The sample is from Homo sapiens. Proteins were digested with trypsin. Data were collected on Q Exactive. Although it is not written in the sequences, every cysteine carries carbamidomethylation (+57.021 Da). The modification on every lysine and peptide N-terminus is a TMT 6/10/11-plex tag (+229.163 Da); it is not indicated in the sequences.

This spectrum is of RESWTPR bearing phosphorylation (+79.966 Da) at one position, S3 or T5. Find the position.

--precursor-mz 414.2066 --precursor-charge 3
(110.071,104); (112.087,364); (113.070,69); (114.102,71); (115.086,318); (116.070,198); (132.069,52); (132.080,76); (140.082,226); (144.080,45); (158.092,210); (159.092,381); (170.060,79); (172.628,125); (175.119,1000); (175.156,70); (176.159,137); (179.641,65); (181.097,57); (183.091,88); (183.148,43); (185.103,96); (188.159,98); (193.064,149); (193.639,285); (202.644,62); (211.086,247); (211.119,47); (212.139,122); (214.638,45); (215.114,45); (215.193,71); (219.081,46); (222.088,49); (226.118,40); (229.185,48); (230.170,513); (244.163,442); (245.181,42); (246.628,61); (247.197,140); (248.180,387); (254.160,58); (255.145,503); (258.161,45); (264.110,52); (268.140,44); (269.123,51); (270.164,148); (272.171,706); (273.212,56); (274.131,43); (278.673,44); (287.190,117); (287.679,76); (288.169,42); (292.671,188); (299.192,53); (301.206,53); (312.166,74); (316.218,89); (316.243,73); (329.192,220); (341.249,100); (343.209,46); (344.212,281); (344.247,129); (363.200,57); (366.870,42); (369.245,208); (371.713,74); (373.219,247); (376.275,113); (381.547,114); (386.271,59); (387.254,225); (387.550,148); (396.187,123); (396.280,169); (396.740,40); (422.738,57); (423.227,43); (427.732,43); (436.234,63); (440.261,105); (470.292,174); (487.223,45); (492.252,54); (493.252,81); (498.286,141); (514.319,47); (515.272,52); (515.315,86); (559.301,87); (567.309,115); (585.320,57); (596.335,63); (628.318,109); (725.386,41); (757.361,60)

Answer: S3 (RES(+79.97)WTPR). What is seen for y3 at 373.219 and y4 at 559.301 fits S3 and does not fit T5.

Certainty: 99%
Labelled peaks: {"112.087": "immonium R-NH3", "158.092": "y1-NH3", "159.092": "immonium W", "175.119": "y1", "193.639": "b1 2+", "230.170": "cleaved tag", "254.160": "y2-H2O", "255.145": "y2-NH3", "258.161": "b2 2+", "272.171": "y2", "292.671": "b3-H3PO4 2+", "373.219": "y3", "381.547": "prec-H3PO4 3+", "386.271": "b1", "436.234": "b5-H3PO4 2+", "498.286": "b2-NH3", "515.315": "b2", "559.301": "y4", "628.318": "y5-H3PO4", "757.361": "y6-H3PO4"}